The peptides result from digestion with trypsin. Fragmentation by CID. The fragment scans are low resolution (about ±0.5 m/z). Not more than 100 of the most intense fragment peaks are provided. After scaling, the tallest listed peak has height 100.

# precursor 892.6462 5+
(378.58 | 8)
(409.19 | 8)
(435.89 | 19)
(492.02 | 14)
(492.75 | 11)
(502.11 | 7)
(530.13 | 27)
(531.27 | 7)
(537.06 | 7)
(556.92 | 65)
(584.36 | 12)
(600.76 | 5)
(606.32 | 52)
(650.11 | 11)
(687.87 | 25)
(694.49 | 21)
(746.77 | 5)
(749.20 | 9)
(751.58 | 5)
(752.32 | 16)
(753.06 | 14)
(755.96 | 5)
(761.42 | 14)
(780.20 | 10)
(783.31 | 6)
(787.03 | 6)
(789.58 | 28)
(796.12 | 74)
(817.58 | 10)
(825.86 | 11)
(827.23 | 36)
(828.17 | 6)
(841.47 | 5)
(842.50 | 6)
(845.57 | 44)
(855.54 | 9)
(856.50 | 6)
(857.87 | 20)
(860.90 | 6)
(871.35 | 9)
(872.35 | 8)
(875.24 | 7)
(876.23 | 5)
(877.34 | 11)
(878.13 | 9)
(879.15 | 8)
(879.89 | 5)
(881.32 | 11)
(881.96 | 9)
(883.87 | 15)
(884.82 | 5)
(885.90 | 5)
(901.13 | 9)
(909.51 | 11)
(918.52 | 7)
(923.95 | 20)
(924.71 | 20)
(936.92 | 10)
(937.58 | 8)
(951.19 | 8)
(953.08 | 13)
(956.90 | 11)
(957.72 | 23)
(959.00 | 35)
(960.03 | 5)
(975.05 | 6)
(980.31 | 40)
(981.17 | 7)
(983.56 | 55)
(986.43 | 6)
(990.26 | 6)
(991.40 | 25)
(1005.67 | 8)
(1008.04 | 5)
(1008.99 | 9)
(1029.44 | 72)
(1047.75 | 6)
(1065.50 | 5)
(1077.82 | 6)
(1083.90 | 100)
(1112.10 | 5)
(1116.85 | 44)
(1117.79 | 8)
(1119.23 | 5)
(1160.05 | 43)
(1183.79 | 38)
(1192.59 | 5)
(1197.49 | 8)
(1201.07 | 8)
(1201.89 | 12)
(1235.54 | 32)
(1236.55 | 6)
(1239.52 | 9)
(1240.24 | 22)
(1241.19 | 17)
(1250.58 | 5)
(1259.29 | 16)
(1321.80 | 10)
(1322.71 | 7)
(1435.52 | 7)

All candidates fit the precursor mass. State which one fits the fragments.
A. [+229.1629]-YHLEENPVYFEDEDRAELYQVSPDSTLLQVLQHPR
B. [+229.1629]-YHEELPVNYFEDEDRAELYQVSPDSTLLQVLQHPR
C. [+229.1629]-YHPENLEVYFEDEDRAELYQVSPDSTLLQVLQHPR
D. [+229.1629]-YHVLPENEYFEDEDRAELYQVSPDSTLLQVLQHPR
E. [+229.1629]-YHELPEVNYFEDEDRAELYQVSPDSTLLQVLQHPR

[+229.1629]-YHPENLEVYFEDEDRAELYQVSPDSTLLQVLQHPR, candidate C. The counts of b and y ions that match are 43 for A, 41 for B, 49 for C, 40 for D and 41 for E.

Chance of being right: 0.99
Explained peaks:
ion	m/z
y3+	409.19
y6+	749.20
y7+	877.34
y14++	796.12
y15++	845.57
y16++	909.51
y17++	991.40
y18++	1047.75
y19++	1112.10
y25+++	980.31
y26+++	1029.44
y28+++	1116.85
y29+++	1160.05
y31+++	1235.54
b2+	530.13
b5++	435.89
b6+	983.56
b7++	556.92
b8++	606.32
b9++	687.87
b10++	761.42
b11++	825.86
b14++	1005.67
b17++	1183.79
b17+++	789.58
b18++	1240.24
b18+++	827.23
b19++	1321.80
y27+++ or b15++	1083.90
b2+ isotope	531.27